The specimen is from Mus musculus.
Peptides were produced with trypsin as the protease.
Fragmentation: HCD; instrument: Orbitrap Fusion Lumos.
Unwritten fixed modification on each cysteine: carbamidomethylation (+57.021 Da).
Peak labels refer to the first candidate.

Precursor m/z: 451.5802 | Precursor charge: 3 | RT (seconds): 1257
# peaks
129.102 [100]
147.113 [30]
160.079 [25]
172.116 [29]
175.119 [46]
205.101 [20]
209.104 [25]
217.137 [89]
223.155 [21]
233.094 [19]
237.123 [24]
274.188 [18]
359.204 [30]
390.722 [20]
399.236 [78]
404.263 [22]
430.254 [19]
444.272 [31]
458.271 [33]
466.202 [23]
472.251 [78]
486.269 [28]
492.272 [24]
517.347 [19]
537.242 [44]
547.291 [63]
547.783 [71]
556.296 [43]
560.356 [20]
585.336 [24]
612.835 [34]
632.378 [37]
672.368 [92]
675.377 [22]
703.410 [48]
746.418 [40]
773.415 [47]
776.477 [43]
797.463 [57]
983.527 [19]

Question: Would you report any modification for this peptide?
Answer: The answer is no.

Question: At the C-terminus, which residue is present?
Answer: Arginine [R].

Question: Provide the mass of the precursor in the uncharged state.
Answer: That works out to 1351.719 Da: (m/z − 1.00728) × 3.

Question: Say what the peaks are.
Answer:
175.12 → y1 +R
404.26 → y3 +TK
517.35 → y4 +L
632.38 → y5 +D
703.41 → y6 +A
444.27 → y8(2+) +AL
209.10 → b2 +AH
466.20 → b4 +EQ
537.24 → b5 +A

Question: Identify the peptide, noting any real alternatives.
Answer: AHEQALADLTKR
Est. probability: 99%

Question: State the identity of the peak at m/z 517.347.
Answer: The peak at m/z 517.347 comes from y4, that is, the last 4 residues (LTKR), charge 1+.